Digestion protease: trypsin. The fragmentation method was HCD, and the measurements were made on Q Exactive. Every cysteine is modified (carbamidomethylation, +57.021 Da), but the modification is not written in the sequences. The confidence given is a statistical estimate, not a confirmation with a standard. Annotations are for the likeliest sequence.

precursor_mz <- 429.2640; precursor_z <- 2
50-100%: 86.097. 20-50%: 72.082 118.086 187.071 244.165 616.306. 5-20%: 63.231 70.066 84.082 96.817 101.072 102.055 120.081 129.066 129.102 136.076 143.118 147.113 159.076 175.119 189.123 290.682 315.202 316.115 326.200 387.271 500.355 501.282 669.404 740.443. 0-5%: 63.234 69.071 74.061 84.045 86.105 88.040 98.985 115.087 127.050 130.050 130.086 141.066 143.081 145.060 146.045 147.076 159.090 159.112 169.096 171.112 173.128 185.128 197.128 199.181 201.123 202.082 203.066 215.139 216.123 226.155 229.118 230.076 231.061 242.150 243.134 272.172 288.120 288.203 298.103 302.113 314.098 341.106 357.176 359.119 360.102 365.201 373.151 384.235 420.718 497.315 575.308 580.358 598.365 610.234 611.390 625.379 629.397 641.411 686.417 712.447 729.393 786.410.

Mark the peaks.
* 118.086 = y1
* 189.123 = y2
* 384.235 = b3
* 497.315 = b4
* 598.365 = b5
* 669.404 = b6
* 740.443 = b7
* 171.112 = y2-H2O
* 580.358 = b5-H2O
* 290.682 = b5-H2O^2
* 326.200 = b6-H2O^2
* 641.411 = a6
* 712.447 = a7
* 72.082 = imm V
* 74.061 = imm T
* 86.097 = imm L/I

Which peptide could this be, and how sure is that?
RINITAAV, 0.95
Likely also present: AGIDWAPK, 2+, precursor 429.23. Ions: b2 129.066, y1 147.113, b3 242.150, y2 244.165, y3 315.202, b4 357.176, y4 501.282, y5 616.306, y6 729.393, y7 786.410